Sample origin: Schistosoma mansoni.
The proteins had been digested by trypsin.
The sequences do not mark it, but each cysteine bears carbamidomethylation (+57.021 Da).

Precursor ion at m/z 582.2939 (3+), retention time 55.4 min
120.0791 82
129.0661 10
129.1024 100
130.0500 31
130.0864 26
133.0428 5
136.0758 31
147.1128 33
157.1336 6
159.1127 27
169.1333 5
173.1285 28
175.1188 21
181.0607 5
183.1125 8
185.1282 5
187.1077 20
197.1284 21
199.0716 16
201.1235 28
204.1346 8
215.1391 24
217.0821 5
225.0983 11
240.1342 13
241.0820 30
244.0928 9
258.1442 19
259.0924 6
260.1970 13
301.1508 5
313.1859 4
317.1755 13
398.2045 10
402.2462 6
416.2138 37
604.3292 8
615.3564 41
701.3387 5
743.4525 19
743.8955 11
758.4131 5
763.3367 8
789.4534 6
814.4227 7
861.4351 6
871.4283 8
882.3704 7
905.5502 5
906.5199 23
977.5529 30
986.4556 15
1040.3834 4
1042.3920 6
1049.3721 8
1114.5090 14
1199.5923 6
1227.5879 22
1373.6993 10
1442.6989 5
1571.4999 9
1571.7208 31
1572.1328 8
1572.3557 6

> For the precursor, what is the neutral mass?
The value is 1743.860 Da, the product of (m/z − 1.00728) and 3.

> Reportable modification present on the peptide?
Yes. Modification(s): acetylation on the N-terminus.

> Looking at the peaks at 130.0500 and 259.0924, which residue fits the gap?
The spacing comes out at 129.0424. That corresponds to glutamate (E), residue mass 129.0426.

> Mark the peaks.
* 147.1128 = y1 +K
* 260.1970 = y2 +L
* 604.3292 = y5 +SEQ
* 861.4351 = y7 +QE
* 1373.6993 = y11
* 743.8955 = y12^2+ +L
* 130.0500 = b1 +[Acetyl]-S
* 259.0924 = b2 +E
* 129.1024 = y1-H2O
* 130.0864 = y1-NH3
* 241.0820 = b2-H2O

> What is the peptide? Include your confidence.
#1 [Acetyl]-SELDQLRQESEQLK [0.99]

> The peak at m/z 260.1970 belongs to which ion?
Identity of m/z 260.1970: y2 - the last 2 residues (LK), charge 1+.